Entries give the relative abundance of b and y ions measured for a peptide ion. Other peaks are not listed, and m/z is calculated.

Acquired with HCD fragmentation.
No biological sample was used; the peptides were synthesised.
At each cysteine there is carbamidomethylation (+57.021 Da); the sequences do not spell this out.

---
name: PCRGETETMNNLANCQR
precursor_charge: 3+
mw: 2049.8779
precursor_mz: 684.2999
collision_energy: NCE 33
mz_array: [175.119,303.178,351.155,415.677,463.208,466.201,531.721,577.251,588.742,600.256,645.764,648.288,675.798,701.304,702.306,761.372,830.346,875.415,931.394,989.458,1062.434,1176.477,1290.520]
intensity_array: [11,3,5,16,14,25,7,39,15,9,24,100,5,5,8,32,18,19,20,24,11,10,6]
label: ["y1","y2","b6(2+)","b7(2+)","y3","b8(2+)","b9(2+)","y4","b10(2+)","b5","b11(2+)","y5","y11(2+)","b6","b12(2+)","y6","b7","y7","b8","y8","b9","b10","b11"]

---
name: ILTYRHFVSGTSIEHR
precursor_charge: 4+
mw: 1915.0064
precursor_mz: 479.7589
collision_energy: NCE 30
mz_array: [156.593,175.119,227.175,277.656,312.178,321.172,371.696,392.727,400.206,441.220,443.723,493.257,515.795,554.305,563.953,587.822,601.648,638.346,641.337,681.862,742.384,784.446,794.903,799.406,845.426,886.438,985.506]
intensity_array: [6,38,27,9,72,18,12,3,12,94,21,9,13,40,49,14,29,5,46,12,19,14,9,37,12,100,12]
label: ["y2(2+)","y1","b2","y4(2+)","y2","y5(2+)","y6(2+)","b6(2+)","y7(2+)","y3","y8(2+)","y9(2+)","b8(2+)","y4","y14(3+)","b10(2+)","y15(3+)","b11(2+)","y5","b12(2+)","y6","b6","y13(2+)","y7","y14(2+)","y8","y9"]

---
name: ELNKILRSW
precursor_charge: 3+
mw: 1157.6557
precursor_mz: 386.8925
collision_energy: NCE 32
mz_array: [205.097,292.129,356.224,401.750,448.230,458.772,515.314,561.314,674.398,802.493]
intensity_array: [8,10,2,3,43,3,4,100,36,3]
label: ["y1","y2","b6(2+)","y6(2+)","y3","y7(2+)","y8(2+)","y4","y5","y6"]

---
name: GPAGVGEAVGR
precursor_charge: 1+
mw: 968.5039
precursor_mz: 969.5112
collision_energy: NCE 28
mz_array: [175.119,226.119,232.140,283.140,331.209,382.208,402.246,439.230,531.289,568.273,588.310,639.310,687.378,738.378,744.400,795.400,815.437,912.490]
intensity_array: [40,4,11,5,9,19,100,6,6,12,8,29,6,39,20,9,24,9]
label: ["y1","b3","y2","b4","y3","b5","y4","b6","y5","b7","y6","b8","y7","b9","y8","b10","y9","y10"]

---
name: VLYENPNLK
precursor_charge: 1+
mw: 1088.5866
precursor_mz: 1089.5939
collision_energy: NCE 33
mz_array: [147.113,213.160,260.197,374.240,376.223,471.293,505.266,585.336,619.309,714.378,716.361,830.404,877.441,943.488,990.525]
intensity_array: [1,11,9,8,7,100,6,22,8,7,3,3,11,4,2]
label: ["y1","b2","y2","y3","b3","y4","b4","y5","b5","y6","b6","b7","y7","b8","y8"]

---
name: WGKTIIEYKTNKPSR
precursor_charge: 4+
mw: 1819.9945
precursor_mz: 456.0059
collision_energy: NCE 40
mz_array: [175.119,180.106,244.108,262.151,301.174,331.854,351.698,359.204,372.203,415.746,473.251,487.299,497.277,561.799,586.335,601.342,618.341,674.883,702.389,725.407,830.484,993.548,1122.590,1235.674]
intensity_array: [28,7,1,18,1,1,6,100,3,23,7,20,21,12,6,31,12,3,67,4,18,13,8,4]
label: ["y1","y3(2+)","b2","y2","y5(2+)","y8(3+)","y6(2+)","y3","b3","y7(2+)","b4","y4","y8(2+)","y9(2+)","b5","y5","y10(2+)","y11(2+)","y6","y12(2+)","y7","y8","y9","y10"]

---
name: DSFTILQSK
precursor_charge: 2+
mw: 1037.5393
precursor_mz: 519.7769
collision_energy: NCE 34
mz_array: [147.113,203.066,234.145,294.689,350.135,362.203,418.747,451.182,475.287,564.266,588.372,689.419,836.488,923.520]
intensity_array: [15,29,39,1,6,37,4,11,93,1,71,100,29,1]
label: ["y1","b2","y2","y5(2+)","b3","y3","y7(2+)","b4","y4","b5","y5","y6","y7","y8"]

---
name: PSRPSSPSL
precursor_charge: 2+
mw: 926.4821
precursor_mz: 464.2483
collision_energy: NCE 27
mz_array: [132.102,185.092,219.134,263.143,306.659,316.187,341.193,355.185,398.701,403.219,438.246,525.278,587.304,612.310,709.363,743.405,796.395,830.437]
intensity_array: [26,16,6,1,9,39,31,35,56,3,1,9,5,100,1,6,47,21]
label: ["y1","b2","y2","b5(2+)","b6(2+)","y3","b3","b7(2+)","b8(2+)","y4","b4","b5","y6","b6","b7","y7","b8","y8"]

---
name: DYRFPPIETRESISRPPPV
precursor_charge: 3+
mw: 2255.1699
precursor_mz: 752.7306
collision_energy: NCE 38
mz_array: [118.086,215.139,279.098,312.192,340.164,388.690,409.245,435.199,582.267,619.846,638.328,652.378,684.367,789.436,837.962,852.494,889.457,911.497,981.536,1018.499]
intensity_array: [43,85,26,86,37,14,96,46,43,100,17,14,20,56,94,30,14,51,32,27]
label: ["y1","y2","b2","y3","b5(2+)","b6(2+)","y4","b3","b4","y11(2+)","b10(2+)","y6","y12(2+)","y14(2+)","y15(2+)","y8","b7","y16(2+)","y9","b8"]

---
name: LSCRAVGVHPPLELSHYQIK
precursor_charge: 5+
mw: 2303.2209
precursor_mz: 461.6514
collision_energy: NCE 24
mz_array: [147.113,201.123,260.197,344.692,388.208,409.896,442.247,444.751,487.933,490.758,539.624,539.963,614.340,662.867,682.351,688.378,708.874,744.382,775.410,843.451]
intensity_array: [17,16,8,13,3,4,100,7,13,15,4,21,20,69,8,11,9,4,8,10]
label: ["y1","b2","y2","y5(2+)","y6(2+)","y10(3+)","y11(3+)","y7(2+)","y12(3+)","b9(2+)","b15(3+)","y14(3+)","y10(2+)","y11(2+)","b18(3+)","y5","b13(2+)","b7","y6","b8"]

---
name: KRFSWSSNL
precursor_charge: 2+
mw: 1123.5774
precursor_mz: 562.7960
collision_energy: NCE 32
mz_array: [132.102,246.145,260.156,285.203,333.177,353.195,396.711,420.209,432.272,440.227,497.249,519.304,705.383,792.415,879.447,993.490,996.490]
intensity_array: [55,77,2,26,17,20,44,9,10,34,83,32,100,76,95,81,10]
label: ["y1","y2","b4(2+)","b2","y3","b5(2+)","b6(2+)","y4","b3","b7(2+)","b8(2+)","b4","b5","b6","b7","b8","y8"]

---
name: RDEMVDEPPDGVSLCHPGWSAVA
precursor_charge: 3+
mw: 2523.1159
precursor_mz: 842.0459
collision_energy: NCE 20
mz_array: [189.123,260.160,347.193,401.178,438.182,486.708,532.218,549.263,621.259,631.287,670.793,687.346,714.309,746.314,770.851,776.864,824.405,825.391,850.866,875.356,919.396,972.409,984.436,996.433,996.960,1089.473,1097.520,1132.989,1168.507,1184.552,1218.041,1241.510,1283.620,1340.579,1427.611,1540.695,1552.721,1649.774]
intensity_array: [26,2,5,1,3,6,3,3,16,11,23,7,11,14,6,2,7,35,6,86,6,5,16,9,1,18,9,11,100,25,4,10,2,9,1,1,2,2]
label: ["y2","y3","y4","b3","b7(2+)","b8(2+)","b4","y10(2+)","b11(2+)","b5","b12(2+)","y7","b13(2+)","b6","b14(2+)","y15(2+)","y8","y16(2+)","b15(2+)","b7","b16(2+)","b8","y9","b18(2+)","y19(2+)","b19(2+)","y10","b20(2+)","b21(2+)","y11","b22(2+)","b11","y12","b12","b13","b14","y15","y16"]

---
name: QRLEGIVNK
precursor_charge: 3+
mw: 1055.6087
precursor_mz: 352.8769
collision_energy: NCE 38
mz_array: [147.113,261.156,285.167,360.224,398.251,527.294,584.315]
intensity_array: [100,48,18,23,8,9,15]
label: ["y1","y2","b2","y3","b3","b4","b5"]

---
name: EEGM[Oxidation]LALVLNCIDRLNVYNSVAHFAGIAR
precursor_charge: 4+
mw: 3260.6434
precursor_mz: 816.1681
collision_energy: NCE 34
mz_array: [175.119,246.156,259.092,316.114,359.240,386.217,416.262,421.735,463.149,471.269,487.299,514.785,571.807,576.233,596.660,634.367,635.003,647.271,653.339,672.697,702.873,726.041,759.894,764.055,771.426,801.750,816.436,834.773,842.463,859.423,872.467,894.487,896.146,933.841,941.532,952.000,968.477,1008.542,1028.564,1088.558,1142.607,1145.579,1202.121,1251.655,1305.670,1308.197,1404.738]
intensity_array: [32,9,26,27,2,76,26,40,23,15,64,15,16,7,7,88,2,7,23,4,7,7,7,26,82,64,32,64,100,3,66,17,40,17,22,8,3,10,22,16,26,38,43,17,13,9,3]
label: ["y1","y2","b2","b3","y3","y7(2+)","y4","y8(2+)","b4","y9(2+)","y5","y10(2+)","y11(2+)","b5","y16(3+)","y6","y17(3+)","b6","y12(2+)","y18(3+)","y13(2+)","y19(3+)","y14(2+)","y20(3+)","y7","y21(3+)","y15(2+)","y22(3+)","y8","b8","y23(3+)","y16(2+)","y24(3+)","y25(3+)","y9","y17(2+)","b26(3+)","y18(2+)","y10","y19(2+)","y11","y20(2+)","y21(2+)","y22(2+)","y12","y23(2+)","y13"]